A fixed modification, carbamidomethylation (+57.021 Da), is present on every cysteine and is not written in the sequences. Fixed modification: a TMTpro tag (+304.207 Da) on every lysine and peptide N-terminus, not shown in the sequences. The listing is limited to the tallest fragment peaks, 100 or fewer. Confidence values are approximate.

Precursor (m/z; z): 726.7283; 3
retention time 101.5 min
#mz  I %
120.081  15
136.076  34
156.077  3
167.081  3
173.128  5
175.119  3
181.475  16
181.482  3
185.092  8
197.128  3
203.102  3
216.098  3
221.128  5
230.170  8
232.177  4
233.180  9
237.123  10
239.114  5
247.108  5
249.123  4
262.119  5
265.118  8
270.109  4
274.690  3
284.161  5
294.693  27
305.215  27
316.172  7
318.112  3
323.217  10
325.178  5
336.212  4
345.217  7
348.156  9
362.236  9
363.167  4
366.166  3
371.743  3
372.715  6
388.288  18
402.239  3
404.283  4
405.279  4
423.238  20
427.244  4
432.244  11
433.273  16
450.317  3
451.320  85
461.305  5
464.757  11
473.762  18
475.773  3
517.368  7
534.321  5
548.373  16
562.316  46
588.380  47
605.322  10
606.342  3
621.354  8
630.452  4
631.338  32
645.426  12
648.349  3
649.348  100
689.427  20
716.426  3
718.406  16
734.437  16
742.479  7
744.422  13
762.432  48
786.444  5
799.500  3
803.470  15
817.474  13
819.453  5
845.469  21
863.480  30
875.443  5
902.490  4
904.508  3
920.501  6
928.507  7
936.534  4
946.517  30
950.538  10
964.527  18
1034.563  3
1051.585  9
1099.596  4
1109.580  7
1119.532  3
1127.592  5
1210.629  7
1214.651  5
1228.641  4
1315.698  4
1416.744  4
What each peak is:
  451.320 y1
  588.380 y2
  294.693 y2²⁺
  689.427 y3
  345.217 y3²⁺
  803.470 y4
  402.239 y4²⁺
  950.538 y5
  475.773 y5²⁺
  1051.585 y6
  1214.651 y7
  1315.698 y8
  1416.744 y9
  362.236 b1
  433.273 b2
  562.316 b3
  649.348 b4
  762.432 b5
  863.480 b6
  964.527 b7
  1127.592 b8
  1228.641 b9
  336.212 y3-H2O²⁺
  786.444 y4-NH3
  1034.563 y6-NH3
  631.338 b4-H2O
  744.422 b5-H2O
  845.469 b6-H2O
  946.517 b7-H2O
  1109.580 b8-H2O
  1210.629 b9-H2O
  405.279 a2
  534.321 a3
  621.354 a4
  734.437 a5
  936.534 a7
  1099.596 a8
  185.092 int. TT-H2O
  203.102 int. TT
  216.098 int. NT
  221.128 int. TF-CO
  237.123 int. TY-CO
  239.114 int. TH
  247.108 int. TY-H2O
  249.123 int. TF
  262.119 int. FN
  265.118 int. TY
  348.156 int. TTY-H2O
  363.167 int. TFN
  366.166 int. TTY
  120.081 immonium F
  136.076 immonium Y
  305.215 whole tag
Proposed sequence: GAESITTYTFNTHK (confidence 99%)
Modified residues: only the fixed ones | Formula: C85[13C]14H154N20[15N]4O30 | Calculated monoisotopic mass: 2177.1614 Da | Precursor mass error: +0.8 ppm | Intensity explained: 72% | Species: Mus musculus | Order not fixed by the main ion series: none

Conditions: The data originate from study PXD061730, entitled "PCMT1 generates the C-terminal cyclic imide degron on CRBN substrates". Species listed for the study: Homo sapiens and Mus musculus. Conditions of this sample: run type: fraction series; material: hippocampus; tmt channels: wild type and Crbn knockout mice (4 each); fraction: 7. Proteins were cut into peptides with trypsin. The mass spectrometer used was Orbitrap Eclipse, with HCD as the fragmentation method.